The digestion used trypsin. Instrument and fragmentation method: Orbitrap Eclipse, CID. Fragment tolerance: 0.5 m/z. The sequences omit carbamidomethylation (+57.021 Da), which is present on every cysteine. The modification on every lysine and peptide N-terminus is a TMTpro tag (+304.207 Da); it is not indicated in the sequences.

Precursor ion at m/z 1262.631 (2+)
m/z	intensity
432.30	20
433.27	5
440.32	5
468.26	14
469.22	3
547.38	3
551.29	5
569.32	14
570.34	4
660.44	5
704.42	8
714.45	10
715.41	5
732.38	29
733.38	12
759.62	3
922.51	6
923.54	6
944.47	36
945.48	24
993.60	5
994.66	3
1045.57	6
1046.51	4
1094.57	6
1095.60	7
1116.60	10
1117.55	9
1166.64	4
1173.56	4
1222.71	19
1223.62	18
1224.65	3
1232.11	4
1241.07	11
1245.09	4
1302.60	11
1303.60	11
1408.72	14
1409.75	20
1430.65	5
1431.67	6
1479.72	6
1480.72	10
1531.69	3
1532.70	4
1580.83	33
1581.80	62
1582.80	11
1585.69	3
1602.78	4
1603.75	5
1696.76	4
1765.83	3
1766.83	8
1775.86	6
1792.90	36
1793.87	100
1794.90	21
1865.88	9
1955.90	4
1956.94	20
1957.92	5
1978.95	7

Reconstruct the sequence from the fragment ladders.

The precursor, m/z 1262.631 with charge state 2+, has neutral mass 2523.247 Da.

y ladder from the C-terminus, baseline water + proton = 19.018:
y(n) 432.30: +413.28 = unidentified residues
y(n) 547.38: +115.08 = D
y(n) 660.44: +113.06 = L/I
y(n) 759.62: +99.18 = V
y(n) 922.51: +162.89 = Y
y(n) 993.60: +71.09 = A
y(n) 1094.57: +100.97 = T
y(n) 1222.71: +128.14 = tentatively Q, or A + G, order unknown
y(n) 1408.72: +186.01 = tentatively W, or A + D, or E + G, or S + V, order unknown
y(n) 1479.72: +71.00 = A
y(n) 1580.83: +101.11 = T
y(n) 1792.90: +212.07 = tentatively D + P, or L/I + V, order unknown
y(n) 1955.90: +163.00 = Y
Gap from the last y ion to MH+: 568.35 = tentatively T + Y, after taking off the terminal +304.21, order unknown

b series, read from the N-terminus, starting from a proton (1.007):
b1 468.26: +467.25 = Y with the terminal +304.21
b2 569.32: +101.06 = T
b3 732.38: +163.06 = Y
b5 944.47: +212.09 = tentatively D + P, or L/I + V, order unknown
b6 1045.57: +101.10 = T
b7 1116.60: +71.03 = A
b8 1173.56: +56.96 = G
b9 1302.60: +129.04 = E
b(n) 1430.65: +128.05 = tentatively Q, or A + G, order unknown
b(n) 1531.69: +101.04 = T
b(n) 1602.78: +71.09 = A
b(n) 1765.83: +163.05 = Y

Reading, N- to C-terminus: YTY{212.09}TAGE{128.05}TAYVLD{413.28} (unresolved stretches are given as masses). L is written for L/I.

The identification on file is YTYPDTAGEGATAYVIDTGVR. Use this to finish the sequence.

Gap 212.09 -> PD (212.080)
Gap 128.05 -> GA (128.059)
Gap 413.28 -> TGVR (413.239)
Peptide mass: 2523.245 Da (calculated).

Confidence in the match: confident, 99%
Identified fragments:
y4: 432.30
y4 13C: 433.27
a1: 440.32
b1: 468.26
b1 13C: 469.22
y5: 547.38
b2-H2O: 551.29
b2: 569.32
b2 13C: 570.34
y6: 660.44
a3: 704.42
b3-H2O: 714.45
b3: 732.38
b3 13C: 733.38
y7: 759.62
y8: 922.51
b5: 944.47
b5 13C: 945.48
y9: 993.60
y9 13C: 994.66
b6: 1045.57
b6 13C: 1046.51
y10: 1094.57
b7: 1116.60
b7 13C: 1117.55
b8: 1173.56
y12: 1222.71
y12 13C: 1223.62
b9: 1302.60
y14: 1408.72
b11: 1430.65
y15: 1479.72
b12: 1531.69
b12 13C: 1532.70
y16: 1580.83
b13: 1602.78
b14: 1765.83
y18-NH3: 1775.86
y18: 1792.90
y19: 1955.90